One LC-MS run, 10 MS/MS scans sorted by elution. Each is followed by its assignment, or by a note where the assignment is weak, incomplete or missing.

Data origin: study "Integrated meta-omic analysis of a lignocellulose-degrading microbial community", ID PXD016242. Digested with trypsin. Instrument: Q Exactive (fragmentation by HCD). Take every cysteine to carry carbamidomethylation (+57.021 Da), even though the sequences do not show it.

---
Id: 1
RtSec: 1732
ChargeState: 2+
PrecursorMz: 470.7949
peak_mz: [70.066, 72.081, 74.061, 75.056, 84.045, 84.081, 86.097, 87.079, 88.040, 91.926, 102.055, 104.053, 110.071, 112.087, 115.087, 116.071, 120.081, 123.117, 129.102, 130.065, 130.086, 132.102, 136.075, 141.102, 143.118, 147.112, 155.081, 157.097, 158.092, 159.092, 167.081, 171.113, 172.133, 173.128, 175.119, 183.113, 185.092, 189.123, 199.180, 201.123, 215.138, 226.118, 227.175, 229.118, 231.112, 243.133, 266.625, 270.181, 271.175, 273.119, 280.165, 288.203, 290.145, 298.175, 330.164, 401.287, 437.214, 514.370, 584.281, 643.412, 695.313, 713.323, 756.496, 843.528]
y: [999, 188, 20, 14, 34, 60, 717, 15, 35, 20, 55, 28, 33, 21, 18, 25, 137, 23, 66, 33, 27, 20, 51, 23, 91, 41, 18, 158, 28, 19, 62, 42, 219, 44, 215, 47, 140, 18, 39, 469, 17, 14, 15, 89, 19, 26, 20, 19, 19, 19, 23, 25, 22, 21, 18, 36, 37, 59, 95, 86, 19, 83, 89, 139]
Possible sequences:
1) PSLELLLR	0.99
Ion assignments:
mz,ion
70.066,imm. P
84.045,imm. E-H2O
86.097,imm. L/I
102.055,imm. E
112.087,imm. R-NH3
157.097,a2+
158.092,y1-NH3+
167.081,b2-H2O+
173.128,internal-SL-CO
175.119,y1+
183.113,internal-SL-H2O
185.092,b2+
199.180,internal-LL-CO
201.123,internal-SL
215.138,internal-LE-CO
227.175,internal-LL
243.133,internal-LE
270.181,a3+
271.175,y2-NH3+
280.165,b3-H2O+
288.203,y2+
298.175,b3+
330.164,internal-SLE
401.287,y3+
514.370,y4+
643.412,y5+
756.496,y6+
843.528,y7+

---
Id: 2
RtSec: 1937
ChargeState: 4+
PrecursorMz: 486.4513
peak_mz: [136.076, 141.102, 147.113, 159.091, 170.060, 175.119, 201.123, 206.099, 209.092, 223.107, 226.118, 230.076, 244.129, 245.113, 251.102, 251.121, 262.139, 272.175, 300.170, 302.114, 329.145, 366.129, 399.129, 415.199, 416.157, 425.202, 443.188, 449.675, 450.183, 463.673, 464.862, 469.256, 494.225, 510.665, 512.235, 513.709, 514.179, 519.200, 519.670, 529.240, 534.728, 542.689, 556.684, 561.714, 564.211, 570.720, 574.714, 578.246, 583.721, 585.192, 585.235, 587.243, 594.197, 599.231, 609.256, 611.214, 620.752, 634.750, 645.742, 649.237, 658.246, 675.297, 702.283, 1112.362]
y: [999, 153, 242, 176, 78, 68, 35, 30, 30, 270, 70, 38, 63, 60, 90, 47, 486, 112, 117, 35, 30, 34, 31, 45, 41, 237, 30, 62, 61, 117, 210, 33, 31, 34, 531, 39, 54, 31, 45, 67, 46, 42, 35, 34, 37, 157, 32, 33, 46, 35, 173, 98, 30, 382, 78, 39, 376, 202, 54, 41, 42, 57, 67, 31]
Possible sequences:
1) IWDNVMEVDGAYSYDK with a calcium ion in place of two protons (+37.947 Da) (unlocalised)	0.90
Ion assignments:
mz,ion
136.076,imm. Y
147.113,y1+
159.091,imm. W
223.107,internal-YS-CO
230.076,internal-DN
244.129,y2-H2O+
245.113,y2-NH3+
251.102,internal-YS
262.139,y2+
272.175,a2+
300.170,b2+
302.114,internal-WD
329.145,y5-H2O++
366.129,internal-SYD
415.199,b3+
416.157,internal-WDN
425.202,y3+
494.225,y4-H2O+
512.235,y4+
529.240,b4+
583.721,y10-H2O++
649.237,y11-H2O++
658.246,y11++
675.297,y5+

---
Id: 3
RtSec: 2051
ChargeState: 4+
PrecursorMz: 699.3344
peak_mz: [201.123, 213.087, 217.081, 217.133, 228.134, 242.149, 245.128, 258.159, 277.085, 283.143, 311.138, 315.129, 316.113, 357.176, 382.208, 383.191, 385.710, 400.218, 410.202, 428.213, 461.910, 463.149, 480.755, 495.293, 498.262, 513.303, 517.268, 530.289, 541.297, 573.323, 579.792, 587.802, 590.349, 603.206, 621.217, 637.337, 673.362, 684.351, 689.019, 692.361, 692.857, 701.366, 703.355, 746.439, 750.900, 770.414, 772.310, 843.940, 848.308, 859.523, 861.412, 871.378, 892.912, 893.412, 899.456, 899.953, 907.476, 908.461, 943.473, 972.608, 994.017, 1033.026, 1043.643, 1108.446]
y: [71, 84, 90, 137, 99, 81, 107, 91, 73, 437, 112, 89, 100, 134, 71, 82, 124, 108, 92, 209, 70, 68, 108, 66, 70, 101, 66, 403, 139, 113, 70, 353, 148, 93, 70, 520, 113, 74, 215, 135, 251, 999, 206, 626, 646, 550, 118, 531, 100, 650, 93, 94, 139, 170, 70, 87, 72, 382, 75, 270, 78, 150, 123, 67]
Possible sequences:
1) DAEMSATTGIEWVQVDVTRPVMSNR isolated at M+2	0.90
Ion assignments:
mz,ion
201.123,internal-VT
228.134,internal-VQ
316.113,b3+
480.755,y8++
530.289,y9++
587.802,y10++
637.337,y11++
692.361,y12-H2O++
692.857,y12-NH3++
701.366,y12++
703.355,y6+
750.900,y13++
843.940,y14++
899.456,y15-H2O++
899.953,y15-NH3++
908.461,y15++
943.473,y8-NH3+

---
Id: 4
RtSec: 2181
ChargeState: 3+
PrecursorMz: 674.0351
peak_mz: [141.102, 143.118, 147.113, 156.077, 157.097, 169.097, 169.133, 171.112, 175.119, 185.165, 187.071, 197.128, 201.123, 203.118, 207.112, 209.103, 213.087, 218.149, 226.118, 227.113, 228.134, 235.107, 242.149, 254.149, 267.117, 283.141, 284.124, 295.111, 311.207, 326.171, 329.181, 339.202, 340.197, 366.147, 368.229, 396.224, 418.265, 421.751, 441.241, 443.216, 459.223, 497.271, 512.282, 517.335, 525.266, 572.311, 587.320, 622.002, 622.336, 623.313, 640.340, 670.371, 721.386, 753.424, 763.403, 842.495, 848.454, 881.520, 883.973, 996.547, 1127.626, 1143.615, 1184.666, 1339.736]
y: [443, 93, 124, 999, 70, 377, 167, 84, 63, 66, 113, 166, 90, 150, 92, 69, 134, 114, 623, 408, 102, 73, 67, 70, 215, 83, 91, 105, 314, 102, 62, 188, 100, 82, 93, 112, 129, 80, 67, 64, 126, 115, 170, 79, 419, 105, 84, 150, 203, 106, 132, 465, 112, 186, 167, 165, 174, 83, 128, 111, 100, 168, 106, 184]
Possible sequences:
1) GVPAGLGEPVFDKLQATLAH	0.99
Ion assignments:
mz,ion
156.077,y1+
157.097,b2+
209.103,y2-H2O+
226.118,internal-PAG
227.113,y2+
228.134,internal-GLG
242.149,internal-AGL
254.149,b3+
284.124,internal-GEP
326.171,internal-EPV
339.202,internal-PAGL
340.197,y3+
396.224,internal-PAGLG
441.241,y4+
459.223,internal-PVFD
512.282,y5+
525.266,internal-PAGLGE
572.311,y10++
587.320,internal-PVFDK
622.002,y18+++
622.336,y6-H2O+
623.313,y6-NH3+
640.340,y6+
670.371,y12++
753.424,y7+
763.403,y14++
848.454,y16++
881.520,y8+
883.973,y17++
996.547,y9+
1143.615,y10+
1339.736,y12+

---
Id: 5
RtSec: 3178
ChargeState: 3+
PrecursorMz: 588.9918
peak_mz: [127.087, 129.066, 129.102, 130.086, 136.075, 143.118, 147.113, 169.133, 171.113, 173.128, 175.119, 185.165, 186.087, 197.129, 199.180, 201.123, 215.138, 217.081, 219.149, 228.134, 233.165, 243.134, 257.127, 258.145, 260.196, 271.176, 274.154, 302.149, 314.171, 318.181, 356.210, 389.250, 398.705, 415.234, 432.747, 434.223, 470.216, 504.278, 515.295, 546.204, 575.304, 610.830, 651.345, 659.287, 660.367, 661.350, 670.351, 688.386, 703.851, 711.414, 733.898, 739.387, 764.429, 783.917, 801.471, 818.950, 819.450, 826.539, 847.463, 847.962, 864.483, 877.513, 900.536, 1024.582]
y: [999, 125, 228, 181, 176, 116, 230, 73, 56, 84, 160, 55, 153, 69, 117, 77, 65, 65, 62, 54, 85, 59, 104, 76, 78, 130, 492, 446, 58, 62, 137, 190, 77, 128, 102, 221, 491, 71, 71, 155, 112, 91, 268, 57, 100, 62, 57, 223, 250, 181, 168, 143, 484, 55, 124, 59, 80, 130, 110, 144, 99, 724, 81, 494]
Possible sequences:
1) AGGLFVAAVDPLSLGVLK with a calcium ion in place of two protons (+37.947 Da); the site is not settled	0.40
2) something unlisted	0.60
Ion assignments:
mz,ion
129.066,b2+
129.102,y1-H2O+
130.086,y1-NH3+
147.113,y1+
186.087,b3+
260.196,y2+
610.830,y12++
660.367,y13++
733.898,y14++
818.950,y16++
819.450,y16++ M+1
826.539,y8+
847.463,y17++
847.962,y17++ M+1

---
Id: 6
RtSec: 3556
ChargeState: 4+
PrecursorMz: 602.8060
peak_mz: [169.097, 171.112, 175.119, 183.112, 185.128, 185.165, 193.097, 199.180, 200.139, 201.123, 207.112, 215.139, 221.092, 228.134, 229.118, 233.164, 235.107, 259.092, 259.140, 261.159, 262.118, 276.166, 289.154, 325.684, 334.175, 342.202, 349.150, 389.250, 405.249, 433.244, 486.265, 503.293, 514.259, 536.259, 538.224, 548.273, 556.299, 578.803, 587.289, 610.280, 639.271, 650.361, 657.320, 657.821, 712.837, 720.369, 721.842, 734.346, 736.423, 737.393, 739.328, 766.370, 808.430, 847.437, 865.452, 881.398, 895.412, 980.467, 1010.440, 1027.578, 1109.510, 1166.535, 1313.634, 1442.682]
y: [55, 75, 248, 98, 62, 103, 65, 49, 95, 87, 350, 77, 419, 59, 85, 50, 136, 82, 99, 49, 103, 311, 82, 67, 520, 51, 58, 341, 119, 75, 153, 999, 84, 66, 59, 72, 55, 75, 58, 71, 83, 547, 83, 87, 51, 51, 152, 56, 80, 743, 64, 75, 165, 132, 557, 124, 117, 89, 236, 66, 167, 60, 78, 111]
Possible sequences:
1) YGLVDGVEHTLEEVGASFNITR isolated at M+2	0.99
Ion assignments:
mz,ion
171.112,internal-GL
175.119,y1+
193.097,a2+
200.139,internal-NI-CO
201.123,internal-VE-CO
207.112,internal-SF-CO
215.139,internal-TL
221.092,b2+
228.134,internal-NI
229.118,internal-VE
235.107,internal-SF
259.092,internal-EE
259.140,y2-NH3+
262.118,internal-FN
276.166,y2+
325.684,y5++
334.175,b3+
349.150,internal-SFN
389.250,y3+
405.249,a4+
433.244,b4+
486.265,y4-NH3+
503.293,y4+
536.259,b10++
548.273,b5+
650.361,y5+
657.320,b12++
657.821,b12++ M+1
712.837,b13-H2O++
720.369,y6-NH3+
721.842,b13++
737.393,y6+
808.430,y7+
847.437,y8-H2O+
865.452,y8+
1313.634,b12+
1442.682,b13+

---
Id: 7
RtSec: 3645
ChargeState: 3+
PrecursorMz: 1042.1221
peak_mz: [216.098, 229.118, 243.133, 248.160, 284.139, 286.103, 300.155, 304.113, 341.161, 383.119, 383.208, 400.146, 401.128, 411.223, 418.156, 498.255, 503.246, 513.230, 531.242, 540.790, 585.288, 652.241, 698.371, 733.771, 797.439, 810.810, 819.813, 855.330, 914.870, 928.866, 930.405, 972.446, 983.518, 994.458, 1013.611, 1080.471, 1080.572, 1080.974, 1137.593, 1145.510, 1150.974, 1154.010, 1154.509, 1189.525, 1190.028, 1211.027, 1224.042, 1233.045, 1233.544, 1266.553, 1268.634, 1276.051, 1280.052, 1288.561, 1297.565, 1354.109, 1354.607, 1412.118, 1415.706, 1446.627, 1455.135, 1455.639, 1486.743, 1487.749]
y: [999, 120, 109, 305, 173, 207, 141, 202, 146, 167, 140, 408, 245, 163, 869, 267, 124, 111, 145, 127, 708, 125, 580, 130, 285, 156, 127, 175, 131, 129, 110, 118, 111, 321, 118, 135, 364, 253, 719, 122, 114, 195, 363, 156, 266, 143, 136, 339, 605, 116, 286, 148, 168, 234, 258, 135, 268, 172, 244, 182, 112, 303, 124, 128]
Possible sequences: unidentified

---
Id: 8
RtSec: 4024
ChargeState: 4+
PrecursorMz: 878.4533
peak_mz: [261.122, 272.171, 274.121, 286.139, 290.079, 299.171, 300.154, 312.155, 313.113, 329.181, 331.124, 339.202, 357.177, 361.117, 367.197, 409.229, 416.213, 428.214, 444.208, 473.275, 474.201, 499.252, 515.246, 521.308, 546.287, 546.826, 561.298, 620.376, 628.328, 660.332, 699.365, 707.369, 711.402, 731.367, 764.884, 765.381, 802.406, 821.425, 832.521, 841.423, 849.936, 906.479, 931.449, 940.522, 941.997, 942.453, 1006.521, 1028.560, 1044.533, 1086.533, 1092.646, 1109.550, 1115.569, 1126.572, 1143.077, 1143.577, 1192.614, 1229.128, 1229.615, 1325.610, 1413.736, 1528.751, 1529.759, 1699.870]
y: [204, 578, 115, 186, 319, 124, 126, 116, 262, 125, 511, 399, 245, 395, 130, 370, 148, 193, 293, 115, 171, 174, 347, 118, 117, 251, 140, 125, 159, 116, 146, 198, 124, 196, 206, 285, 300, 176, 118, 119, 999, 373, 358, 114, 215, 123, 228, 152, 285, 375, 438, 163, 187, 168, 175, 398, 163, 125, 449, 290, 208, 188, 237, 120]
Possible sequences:
1) DTNIALANELAVICEALGIDAINAIEAANHHPR isolated at M+1	0.99
Ion assignments:
mz,ion
272.171,y2+
274.121,internal-IC
286.139,internal-GID
290.079,internal-CE
299.171,internal-NIA
300.154,internal-IDA
313.113,b3-H2O+
329.181,internal-TNI
331.124,b3+
357.177,internal-NEL
361.117,internal-CEA
409.229,y3+
416.213,a4+
428.214,internal-LANE
444.208,b4+
474.201,internal-ICEA
515.246,b5+
546.287,y4+
628.328,b6+
660.332,y5+
699.365,b7+
707.369,y13++
731.367,y6+
764.884,y14++
765.381,y14++ M+1
802.406,y7+
821.425,y15++
841.423,y16-NH3++
849.936,y16++
906.479,y17++
931.449,y8+
941.997,y18++
942.453,b9+
1006.521,y19++
1044.533,y9+
1086.533,y20++
1109.550,b11-NH3+
1115.569,y10+
1126.572,b11+
1143.077,y21++
1143.577,y21++ M+1
1192.614,y22++
1229.615,y11+
1413.736,y13+
1528.751,y14+
1529.759,y14+ M+1

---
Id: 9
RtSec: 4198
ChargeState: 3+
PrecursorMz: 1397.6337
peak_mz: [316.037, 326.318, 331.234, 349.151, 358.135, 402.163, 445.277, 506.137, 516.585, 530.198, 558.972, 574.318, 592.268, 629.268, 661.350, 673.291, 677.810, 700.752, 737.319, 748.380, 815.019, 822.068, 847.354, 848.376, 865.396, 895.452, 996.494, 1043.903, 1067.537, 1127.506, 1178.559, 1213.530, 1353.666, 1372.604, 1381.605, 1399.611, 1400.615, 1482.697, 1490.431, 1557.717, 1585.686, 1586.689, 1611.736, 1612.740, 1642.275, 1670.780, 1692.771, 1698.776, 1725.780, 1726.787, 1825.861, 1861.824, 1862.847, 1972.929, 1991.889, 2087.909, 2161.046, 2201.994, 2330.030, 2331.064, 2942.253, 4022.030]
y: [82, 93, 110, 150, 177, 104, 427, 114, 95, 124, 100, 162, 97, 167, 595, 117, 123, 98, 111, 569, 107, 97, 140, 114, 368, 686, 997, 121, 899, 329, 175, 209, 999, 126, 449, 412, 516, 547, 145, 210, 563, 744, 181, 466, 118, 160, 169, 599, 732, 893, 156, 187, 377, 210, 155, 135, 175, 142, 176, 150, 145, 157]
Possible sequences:
1) NDWNVVHNFSWWIYGAGGDFVN(+0.98)EEGTQATFSSENALK	0.70
2) NDWNVVHNFSWWIYGAGGDFVNEEGTQATFSSENALK isolated at M+1	0.15
3) something unlisted	0.15
Ion assignments, assuming the first:
mz,ion
331.234,y3+
349.151,internal-NFS
402.163,internal-SENA
445.277,y4+
530.198,b4+
574.318,y5+
629.268,b5+
661.350,y6+
748.380,y7+
848.376,b7-NH3+
865.396,b7+
895.452,y8+
996.494,y9+
1067.537,y10+
1178.559,y11-NH3+
1213.530,b10+
1353.666,y13+
1381.605,b11-H2O+
1399.611,b11+
1400.615,b11+ M+1
1482.697,y14+
1585.686,b12+
1586.689,b12+ M+1
1611.736,y15+
1670.780,a13+
1698.776,b13+
1726.787,y16+
1825.861,y17+
1861.824,b14+
1972.929,y18+
2087.909,y19+
2201.994,y21+
2330.030,y23+

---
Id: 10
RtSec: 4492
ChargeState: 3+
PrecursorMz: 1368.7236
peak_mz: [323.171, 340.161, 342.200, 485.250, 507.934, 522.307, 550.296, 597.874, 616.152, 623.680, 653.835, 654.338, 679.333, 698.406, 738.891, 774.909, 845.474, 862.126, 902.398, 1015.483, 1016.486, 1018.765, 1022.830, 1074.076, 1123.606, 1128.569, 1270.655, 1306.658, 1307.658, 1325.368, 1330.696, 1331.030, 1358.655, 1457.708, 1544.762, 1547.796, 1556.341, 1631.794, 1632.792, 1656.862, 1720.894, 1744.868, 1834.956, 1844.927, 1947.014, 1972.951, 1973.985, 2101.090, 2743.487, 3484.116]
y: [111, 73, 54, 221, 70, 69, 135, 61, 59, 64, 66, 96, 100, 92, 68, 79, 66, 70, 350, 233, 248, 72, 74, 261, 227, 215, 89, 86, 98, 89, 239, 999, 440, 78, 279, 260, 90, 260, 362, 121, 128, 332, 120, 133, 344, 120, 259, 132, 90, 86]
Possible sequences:
1) IPPQNIEAEQSVLGAILLDKEVLSSVTEIISSQDFYR isolated at M+2	0.70
2) IPPQNIEAEQ(+0.98)SVLGAILLDKEVLSSVTEIISSQDFYR isolated at M+1	0.20
Ion assignments, assuming the first:
mz,ion
323.171,internal-PPQ
340.161,internal-PQN
342.200,internal-LLD
485.250,y3+
550.296,b5+
902.398,y7+
1015.483,y8+
1016.486,y8+ M+1
1128.569,y9+
1306.658,b12+
1307.658,b12+ M+1
1358.655,y11+
1457.708,y12+
1544.762,y13+
1547.796,b15+
1631.794,y14+
1632.792,y14+ M+1
1744.868,y15+
1972.951,y17+
2101.090,y18+